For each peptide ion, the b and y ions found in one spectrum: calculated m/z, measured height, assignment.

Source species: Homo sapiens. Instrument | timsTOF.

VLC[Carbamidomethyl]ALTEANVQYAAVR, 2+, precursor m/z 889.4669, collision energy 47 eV
	(345.224,660) "y3"
	(373.190,725) "b3"
	(416.262,435) "y4"
	(444.228,628) "b4"
	(557.312,314) "b5"
	(579.325,298) "y5"
	(658.359,234) "b6"
	(707.383,443) "y6"
	(787.402,524) "b7"
	(806.452,524) "y7"
	(858.439,701) "b8"
	(920.495,830) "y8"
	(972.482,370) "b9"
	(991.532,951) "y9"
	(1071.550,314) "b10"
	(1120.575,999) "y10"
	(1221.622,306) "y11"
	(1334.706,564) "y12"

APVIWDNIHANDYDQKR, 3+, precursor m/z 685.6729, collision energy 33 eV
	(381.250,999) "b4"
	(431.272,963) "y3"
	(546.299,759) "y4"
	(837.885,505) "y13²⁺"
	(894.427,566) "y14²⁺"
	(938.433,614) "y7"
	(943.961,108) "y15²⁺"
	(1009.470,445) "y8"
	(1146.529,806) "y9"

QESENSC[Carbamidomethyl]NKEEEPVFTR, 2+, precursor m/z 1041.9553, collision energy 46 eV
	(423.235,999) "y3"
	(619.356,860) "y5"
	(748.399,680) "y6"
	(877.441,319) "y7"
	(949.332,777) "b8"